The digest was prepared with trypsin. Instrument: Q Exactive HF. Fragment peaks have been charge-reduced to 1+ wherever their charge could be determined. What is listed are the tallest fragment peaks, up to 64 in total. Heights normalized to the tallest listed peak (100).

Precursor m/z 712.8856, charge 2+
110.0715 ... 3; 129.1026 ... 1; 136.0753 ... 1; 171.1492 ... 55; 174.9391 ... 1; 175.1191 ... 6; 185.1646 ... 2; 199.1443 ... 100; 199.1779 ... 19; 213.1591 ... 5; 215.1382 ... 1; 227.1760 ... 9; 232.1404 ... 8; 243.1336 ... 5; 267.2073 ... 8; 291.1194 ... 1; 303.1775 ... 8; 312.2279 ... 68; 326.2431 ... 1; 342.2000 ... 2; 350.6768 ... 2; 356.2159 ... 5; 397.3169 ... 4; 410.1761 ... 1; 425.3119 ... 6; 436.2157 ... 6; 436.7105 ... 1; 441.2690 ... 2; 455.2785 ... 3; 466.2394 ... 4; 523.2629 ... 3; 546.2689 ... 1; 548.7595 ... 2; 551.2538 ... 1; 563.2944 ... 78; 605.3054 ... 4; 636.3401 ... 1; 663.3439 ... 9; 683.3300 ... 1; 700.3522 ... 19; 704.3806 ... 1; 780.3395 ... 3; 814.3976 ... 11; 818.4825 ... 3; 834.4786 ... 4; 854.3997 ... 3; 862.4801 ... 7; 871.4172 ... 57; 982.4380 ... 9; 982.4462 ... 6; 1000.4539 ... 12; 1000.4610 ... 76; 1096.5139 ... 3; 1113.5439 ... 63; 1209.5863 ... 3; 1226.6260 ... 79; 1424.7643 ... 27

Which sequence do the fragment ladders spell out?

Precursor m/z 712.8856, charge 2+, neutral mass 1423.757 Da.

From a start of water plus a proton (19.018), the y ions read from the C-terminal end:
y1 175.1191: +156.1013 = R
y2 232.1404: +57.0213 = G
y3 303.1775: +71.0371 = A
y4 466.2394: +163.0619 = Y
y5 563.2944: +97.0550 = P
y6 700.3522: +137.0578 = H
y7 814.3976: +114.0454 = N
y8 871.4172: +57.0196 = G
y9 1000.4610: +129.0438 = E
y10 1113.5439: +113.0829 = L/I
y11 1226.6260: +113.0821 = L/I
From the last y ion up to MH+: 198.14 = tentatively V + V

For the b series, read from the N-terminus and start from a proton (1.007):
b2 199.1443: +198.1370 = tentatively V + V
b3 312.2279: +113.0836 = L/I
b4 425.3119: +113.0840 = L/I
b? 862.4801: +437.1682 = an open gap

Result: [198.1370 Da]LLEGNHPYAGR, incomplete where a mass is shown. Read L as L or I.

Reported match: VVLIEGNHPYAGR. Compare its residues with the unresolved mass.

198.1370 = VV (calculated 198.137)
The whole peptide comes to 1423.757 Da, against 1423.757 measured.

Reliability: almost certain, 99%
Matched peaks:
  175.1191 y1
  232.1404 y2
  303.1775 y3
  466.2394 y4
  563.2944 y5
  700.3522 y6
  350.6768 y6(2+)
  814.3976 y7
  871.4172 y8
  436.2157 y8(2+)
  1000.4610 y9
  1113.5439 y10
  1226.6260 y11
  199.1443 b2
  312.2279 b3
  425.3119 b4
  862.4801 b8
  546.2689 y5-17
  683.3300 y6-17
  982.4462 y9-18
  1096.5139 y10-17
  548.7595 y10-17(2+)
  605.3054 y11-17(2+)
  171.1492 a2
  397.3169 a4
  834.4786 a8
  1424.7643 precursor
  185.1646 int(VL-28)
  213.1591 int(VL)
  215.1382 int(IE-28)
  227.1760 int(LI)
  243.1336 int(IE)
  326.2431 int(VLI)
  356.2159 int(LIE)
  110.0715 imm(H)
  136.0753 imm(Y)